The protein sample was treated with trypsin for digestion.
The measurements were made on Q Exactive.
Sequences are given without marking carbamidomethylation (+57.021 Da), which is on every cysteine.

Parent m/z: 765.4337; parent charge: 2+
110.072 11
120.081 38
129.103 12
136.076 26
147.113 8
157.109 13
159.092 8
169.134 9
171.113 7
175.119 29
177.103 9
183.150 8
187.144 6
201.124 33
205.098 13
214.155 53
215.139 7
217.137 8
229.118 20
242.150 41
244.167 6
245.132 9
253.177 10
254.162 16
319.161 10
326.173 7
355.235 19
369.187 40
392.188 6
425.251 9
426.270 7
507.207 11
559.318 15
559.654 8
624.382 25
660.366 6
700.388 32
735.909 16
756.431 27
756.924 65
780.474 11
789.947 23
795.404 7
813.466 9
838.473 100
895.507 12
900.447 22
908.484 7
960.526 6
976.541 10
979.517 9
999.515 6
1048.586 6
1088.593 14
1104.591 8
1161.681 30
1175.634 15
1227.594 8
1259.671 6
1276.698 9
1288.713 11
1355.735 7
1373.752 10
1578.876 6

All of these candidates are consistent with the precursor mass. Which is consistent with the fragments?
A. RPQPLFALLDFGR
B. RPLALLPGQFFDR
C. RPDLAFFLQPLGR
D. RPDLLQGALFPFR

Answer: C (RPDLAFFLQPLGR).

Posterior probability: 0.99
Explained peaks: y1 at 175.119, y9 at 1048.586, y10 at 1161.681, y11 at 1276.698, y12 at 1373.752, b2 at 254.162, b3 at 369.187, b6 at 700.388, b8 at 960.526, b9 at 1088.593, b12 at 1355.735, y1-H2O at 157.109, y4-NH3 at 425.251, y7-NH3 at 813.466, y11-NH3 at 1259.671, precursor-H2O^2 at 756.431, precursor-NH3^2 at 756.924, internal PDL at 326.173, Imm-F at 120.081